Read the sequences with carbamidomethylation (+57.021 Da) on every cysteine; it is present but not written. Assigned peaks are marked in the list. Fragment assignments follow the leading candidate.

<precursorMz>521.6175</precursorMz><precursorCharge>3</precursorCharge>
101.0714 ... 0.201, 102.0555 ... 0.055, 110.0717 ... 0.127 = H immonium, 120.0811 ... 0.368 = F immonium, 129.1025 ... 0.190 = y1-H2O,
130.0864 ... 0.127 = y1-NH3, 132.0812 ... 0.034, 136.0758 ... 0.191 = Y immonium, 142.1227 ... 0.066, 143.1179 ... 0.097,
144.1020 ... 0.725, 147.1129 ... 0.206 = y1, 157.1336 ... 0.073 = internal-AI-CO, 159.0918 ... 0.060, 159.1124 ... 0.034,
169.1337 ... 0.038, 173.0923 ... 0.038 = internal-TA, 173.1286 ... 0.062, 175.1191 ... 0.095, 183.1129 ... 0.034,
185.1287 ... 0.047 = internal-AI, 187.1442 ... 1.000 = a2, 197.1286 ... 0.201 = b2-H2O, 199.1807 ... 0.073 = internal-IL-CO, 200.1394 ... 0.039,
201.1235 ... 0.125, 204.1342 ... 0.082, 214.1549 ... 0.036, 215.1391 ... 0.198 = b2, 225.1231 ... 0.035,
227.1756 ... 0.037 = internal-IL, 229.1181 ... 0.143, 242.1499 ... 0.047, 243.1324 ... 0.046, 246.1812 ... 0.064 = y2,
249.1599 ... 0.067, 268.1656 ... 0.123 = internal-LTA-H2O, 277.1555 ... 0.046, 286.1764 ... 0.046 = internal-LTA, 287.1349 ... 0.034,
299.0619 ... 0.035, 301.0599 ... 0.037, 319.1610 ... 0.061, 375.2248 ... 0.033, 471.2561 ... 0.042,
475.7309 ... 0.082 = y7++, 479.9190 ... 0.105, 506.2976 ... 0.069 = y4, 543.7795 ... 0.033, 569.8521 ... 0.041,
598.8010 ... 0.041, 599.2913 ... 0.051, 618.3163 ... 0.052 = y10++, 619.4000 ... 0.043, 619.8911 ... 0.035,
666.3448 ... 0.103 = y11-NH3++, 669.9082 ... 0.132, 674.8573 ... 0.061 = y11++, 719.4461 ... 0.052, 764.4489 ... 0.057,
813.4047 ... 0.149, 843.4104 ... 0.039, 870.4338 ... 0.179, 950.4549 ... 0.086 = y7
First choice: TILTAIHCFPYVK
Chance of being right: 99%
Mods: only the fixed ones
Chemical formula: C74H115N17O18S
Monoisotopic mass: 1561.8327 Da
Precursor mass error: -1.3 ppm
Bonds covered: 6 of 12
Order taken from the database: T1-I2, T4-I6, H7-F9, P10-Y11

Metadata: The study covers Homo sapiens and Mus musculus. The study profiles the proteome of exosomes and exomeres from cancer cell lines, tissue explants, plasma and other bodily fluids to find pan-exosome markers and cancer-specific exosomal protein biomarkers. The sample: strain: 4T1 (breast cancer cell line); material: exosomes from cell culture supernatant; extract: sequential ultracentrifugation, tryptic digest. The digest was prepared with trypsin. Fragmentation: HCD.